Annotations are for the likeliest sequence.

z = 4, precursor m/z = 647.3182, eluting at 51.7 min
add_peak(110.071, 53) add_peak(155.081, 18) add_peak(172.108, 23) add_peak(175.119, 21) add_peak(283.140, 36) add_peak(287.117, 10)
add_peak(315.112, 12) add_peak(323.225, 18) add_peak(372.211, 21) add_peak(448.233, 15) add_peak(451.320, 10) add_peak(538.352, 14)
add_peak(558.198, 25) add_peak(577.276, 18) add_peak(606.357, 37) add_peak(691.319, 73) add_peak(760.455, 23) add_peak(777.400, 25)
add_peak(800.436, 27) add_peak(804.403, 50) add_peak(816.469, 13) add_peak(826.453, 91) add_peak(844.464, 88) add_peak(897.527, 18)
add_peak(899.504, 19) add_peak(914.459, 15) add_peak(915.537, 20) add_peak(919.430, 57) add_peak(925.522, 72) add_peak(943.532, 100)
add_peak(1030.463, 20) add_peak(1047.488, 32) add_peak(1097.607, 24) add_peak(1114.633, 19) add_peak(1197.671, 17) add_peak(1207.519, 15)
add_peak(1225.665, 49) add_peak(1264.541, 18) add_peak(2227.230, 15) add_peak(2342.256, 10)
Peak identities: y1+ +R = 175.119 | y3+ +C[+57.0215]L = 448.233 | y4+ +E = 577.276 | y5+ +N = 691.319 | y6+ +I = 804.403 | y7+ +D = 919.430 | y8+ +Q = 1047.488 | y9+ +C[+57.0215] = 1207.519 | y10+ +G = 1264.541 | b3+ +[+304.2071]-PGF = 606.357 | b4++ +H = 372.211 | b5+ +T = 844.464 | b6+ +V = 943.532 | b8+ +PG = 1097.607 | b9+ +Q = 1225.665 | y8-NH3+ = 1030.463 | b5-H2O+ = 826.453 | b6-H2O+ = 925.522 | a5+ = 816.469 | a6+ = 915.537 | a9+ = 1197.671 | PG internal = 155.081 | PGQ internal = 283.140 | PGC[+57.0215] internal = 315.112 | PGC[+57.0215]QD internal = 558.198 | imm H = 110.071
Peptide candidates:
1) [+304.2071]-PGFHTVPGQPGC[+57.0215]QDINEC[+57.0215]LR	99%
Error: -0.1 ppm; Explained intensity: 80%; Bonds covered: 15 of 19; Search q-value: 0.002; Protein: Prolow-density lipoprotein receptor-related protein 1 (Lrp1, G3V928); Residues: 3812-3831; Organism: Rattus norvegicus; Neutral mass: 2585.244 Da; Residues whose order the peaks leave open: P1-F3, P7-G8, C18-L19

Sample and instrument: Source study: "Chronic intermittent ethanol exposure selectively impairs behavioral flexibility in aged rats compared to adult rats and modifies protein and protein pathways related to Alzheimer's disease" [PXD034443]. The sample material stems from Rattus norvegicus. The proteins had been digested by trypsin. Acquisition instrument: Q Exactive HF.